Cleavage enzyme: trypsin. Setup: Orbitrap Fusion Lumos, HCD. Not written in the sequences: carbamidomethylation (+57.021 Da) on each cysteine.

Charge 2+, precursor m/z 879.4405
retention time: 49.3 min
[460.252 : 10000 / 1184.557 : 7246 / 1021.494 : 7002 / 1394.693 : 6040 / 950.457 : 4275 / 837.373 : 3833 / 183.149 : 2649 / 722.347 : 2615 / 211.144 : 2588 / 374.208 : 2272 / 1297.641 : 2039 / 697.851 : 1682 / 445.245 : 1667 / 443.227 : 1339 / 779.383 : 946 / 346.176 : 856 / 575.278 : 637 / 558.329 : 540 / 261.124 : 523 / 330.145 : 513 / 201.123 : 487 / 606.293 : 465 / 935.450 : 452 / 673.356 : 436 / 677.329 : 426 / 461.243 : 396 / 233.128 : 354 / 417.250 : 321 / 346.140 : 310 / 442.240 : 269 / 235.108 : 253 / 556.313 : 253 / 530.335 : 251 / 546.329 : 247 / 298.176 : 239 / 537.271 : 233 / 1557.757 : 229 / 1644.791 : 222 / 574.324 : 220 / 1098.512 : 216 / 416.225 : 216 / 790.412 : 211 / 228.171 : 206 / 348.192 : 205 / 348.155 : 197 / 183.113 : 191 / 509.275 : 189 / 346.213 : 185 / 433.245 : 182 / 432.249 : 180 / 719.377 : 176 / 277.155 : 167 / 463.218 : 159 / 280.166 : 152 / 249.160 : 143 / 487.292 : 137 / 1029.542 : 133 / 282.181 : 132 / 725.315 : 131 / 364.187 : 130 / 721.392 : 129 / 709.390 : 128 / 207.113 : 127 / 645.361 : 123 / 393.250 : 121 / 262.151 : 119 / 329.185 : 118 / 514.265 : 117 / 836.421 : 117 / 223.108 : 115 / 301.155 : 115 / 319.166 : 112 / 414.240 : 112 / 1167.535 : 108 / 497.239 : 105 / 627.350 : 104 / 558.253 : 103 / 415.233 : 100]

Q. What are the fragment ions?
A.
262.151  y2 +SR
460.252  y4 +PT
575.278  y5 +D
722.347  y6 +F
837.373  y7 +D
950.457  y8 +L
1021.494  y9 +A
1184.557  y10 +Y
1297.641  y11 +L
1394.693  y12 +P
697.851  y12++
1557.757  y13 +Y
779.383  y13++
1644.791  y14 +S
201.123  b2 +LS
364.187  b3 +Y
461.243  b4 +P
574.324  b5 +L
442.240  y4-H2O
558.253  y5-NH3
1167.535  y10-NH3
183.113  b2-H2O
346.176  b3-H2O
443.227  b4-H2O
556.313  b5-H2O
719.377  b6-H2O
790.412  b7-H2O
433.245  a4
546.329  a5
183.149  internal PL-CO
207.113  internal YA-CO
211.144  internal PL
233.128  internal YP-CO
235.108  internal YA
249.160  internal LY-CO
261.124  internal YP
277.155  internal LY
330.145  internal SYP-H2O
348.155  internal SYP
348.192  internal LYA
374.208  internal YPL
445.245  internal PLYA
463.218  internal YALD
537.271  internal YPLY
558.329  internal PLYAL
673.356  internal PLYALD

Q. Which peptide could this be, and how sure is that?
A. LSYPLYALDFDPTSR, firm

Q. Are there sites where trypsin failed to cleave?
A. No, none.

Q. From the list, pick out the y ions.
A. y2, y4, y5, y6, y7, y8, y9, y10, y11, y12, y13 and y14.

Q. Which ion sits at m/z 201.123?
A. mz=201.123; ion=b2; description=the first 2 residues (LS), charge 1+